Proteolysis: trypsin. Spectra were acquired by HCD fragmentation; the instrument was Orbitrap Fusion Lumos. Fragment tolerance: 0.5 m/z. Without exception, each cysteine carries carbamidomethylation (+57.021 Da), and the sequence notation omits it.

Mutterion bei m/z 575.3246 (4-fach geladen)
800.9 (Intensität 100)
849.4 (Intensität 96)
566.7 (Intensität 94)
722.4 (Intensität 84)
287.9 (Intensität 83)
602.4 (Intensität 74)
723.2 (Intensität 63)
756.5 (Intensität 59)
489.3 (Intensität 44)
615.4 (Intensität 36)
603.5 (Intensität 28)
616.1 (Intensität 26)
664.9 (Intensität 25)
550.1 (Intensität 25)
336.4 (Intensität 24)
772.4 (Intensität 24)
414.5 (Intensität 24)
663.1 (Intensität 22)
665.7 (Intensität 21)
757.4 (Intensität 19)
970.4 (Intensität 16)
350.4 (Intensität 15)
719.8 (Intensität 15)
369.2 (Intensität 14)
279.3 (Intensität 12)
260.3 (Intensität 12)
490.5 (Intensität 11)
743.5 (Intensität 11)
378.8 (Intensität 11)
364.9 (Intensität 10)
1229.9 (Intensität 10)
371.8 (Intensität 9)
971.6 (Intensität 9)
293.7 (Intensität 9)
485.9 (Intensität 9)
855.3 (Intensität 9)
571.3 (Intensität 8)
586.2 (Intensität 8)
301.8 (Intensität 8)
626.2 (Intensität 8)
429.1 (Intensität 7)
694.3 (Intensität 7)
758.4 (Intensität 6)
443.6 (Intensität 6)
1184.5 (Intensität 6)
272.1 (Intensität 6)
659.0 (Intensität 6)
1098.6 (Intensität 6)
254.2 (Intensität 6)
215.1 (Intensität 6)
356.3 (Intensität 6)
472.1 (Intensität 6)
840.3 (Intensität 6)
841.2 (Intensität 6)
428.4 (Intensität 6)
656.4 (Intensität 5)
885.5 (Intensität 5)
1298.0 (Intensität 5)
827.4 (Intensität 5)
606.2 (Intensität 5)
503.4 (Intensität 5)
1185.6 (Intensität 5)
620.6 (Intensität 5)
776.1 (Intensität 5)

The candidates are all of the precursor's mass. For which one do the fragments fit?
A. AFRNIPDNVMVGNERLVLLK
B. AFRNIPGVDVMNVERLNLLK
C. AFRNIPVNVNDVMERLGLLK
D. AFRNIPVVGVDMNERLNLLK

Answer: B
Totals of matched b and y ions: 14 for A, 25 for B, 15 for C and 15 for D.

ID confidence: firm, 99%
Peaks accounted for:
  260.3 y2
  301.8 b5^2
  350.4 b6^2
  356.3 y3-NH3
  378.8 b7^2 or y6^2
  428.4 b8^2
  485.9 b9^2
  489.3 b4
  550.1 y9^2
  566.7 y15^3
  602.4 b5
  603.5 b5 iso1
  615.4 y10^2
  664.9 y11^2
  722.4 y12^2
  743.5 y19^3
  756.5 b7 or y6
  800.9 y14^2
  849.4 y15^2
  885.5 y7
  970.4 b9
  971.6 b9 iso1
  1098.6 y9